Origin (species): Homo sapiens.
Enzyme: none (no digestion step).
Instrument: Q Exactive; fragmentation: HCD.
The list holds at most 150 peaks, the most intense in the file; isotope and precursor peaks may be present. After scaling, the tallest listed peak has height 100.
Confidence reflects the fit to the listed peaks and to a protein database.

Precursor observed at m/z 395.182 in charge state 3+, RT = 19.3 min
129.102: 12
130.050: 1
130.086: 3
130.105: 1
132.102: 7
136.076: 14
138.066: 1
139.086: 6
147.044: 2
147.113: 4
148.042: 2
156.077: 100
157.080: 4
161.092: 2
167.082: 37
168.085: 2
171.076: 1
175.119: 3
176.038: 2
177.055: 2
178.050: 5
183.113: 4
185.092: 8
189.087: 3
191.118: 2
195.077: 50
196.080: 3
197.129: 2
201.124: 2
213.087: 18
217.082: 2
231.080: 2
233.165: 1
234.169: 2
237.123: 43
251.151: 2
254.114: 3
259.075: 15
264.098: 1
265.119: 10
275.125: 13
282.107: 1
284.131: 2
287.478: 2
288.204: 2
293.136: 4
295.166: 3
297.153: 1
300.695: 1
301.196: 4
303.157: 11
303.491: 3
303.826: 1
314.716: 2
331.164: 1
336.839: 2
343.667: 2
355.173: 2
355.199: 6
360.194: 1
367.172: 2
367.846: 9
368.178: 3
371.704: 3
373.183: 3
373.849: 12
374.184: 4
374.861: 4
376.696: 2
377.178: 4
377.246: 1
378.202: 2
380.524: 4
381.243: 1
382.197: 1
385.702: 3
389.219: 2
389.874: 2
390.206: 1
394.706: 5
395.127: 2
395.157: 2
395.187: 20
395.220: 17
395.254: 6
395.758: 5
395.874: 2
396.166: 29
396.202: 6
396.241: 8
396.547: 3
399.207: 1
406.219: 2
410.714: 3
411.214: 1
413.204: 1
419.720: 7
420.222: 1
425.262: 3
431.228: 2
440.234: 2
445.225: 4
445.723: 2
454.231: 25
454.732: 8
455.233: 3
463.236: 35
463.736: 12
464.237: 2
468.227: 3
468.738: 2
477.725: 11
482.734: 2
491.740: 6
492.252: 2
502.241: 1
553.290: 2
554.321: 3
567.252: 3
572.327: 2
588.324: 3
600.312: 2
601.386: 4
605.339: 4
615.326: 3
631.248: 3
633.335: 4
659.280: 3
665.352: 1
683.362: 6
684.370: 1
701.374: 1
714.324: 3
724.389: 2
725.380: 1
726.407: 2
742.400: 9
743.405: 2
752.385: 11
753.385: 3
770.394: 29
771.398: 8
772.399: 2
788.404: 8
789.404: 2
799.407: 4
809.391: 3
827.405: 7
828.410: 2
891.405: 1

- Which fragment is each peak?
  156.077 y1+, 293.136 y2+, 406.219 y3+, 553.290 y4+, 355.199 y5++, 419.720 y6++, 463.236 y7++, 259.075 b2+, 631.248 b5+, 891.405 b7+, 138.066 y1-H2O+, 275.125 y2-H2O+, 410.714 y6-H2O++, 454.231 y7-H2O++, 195.077 b2-CH4SO+, 282.107 b3-CH4SO+, 567.252 b5-CH4SO+, 714.324 b6-CH4SO+, 827.405 b7-CH4SO+, 231.080 a2+, 373.849 precursor-CH4SO+++, 355.173 int SER-H2O, 373.183 int SER, 554.321 int RFLH, 157.080 y1+ isotope, 196.080 b2-CH4SO+ isotope, 374.184 precursor-CH4SO+++ isotope, 411.214 y6-H2O++ isotope, 420.222 y6++ isotope, 454.732 y7-H2O++ isotope, 455.233 y7-H2O++ 2nd isotope, 463.736 y7++ isotope, 464.237 y7++ 2nd isotope, 828.410 b7-CH4SO+ isotope

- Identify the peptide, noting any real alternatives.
  (pyro)-QM(ox)SERFLHH, very high

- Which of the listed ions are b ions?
  b2, b5 and b7.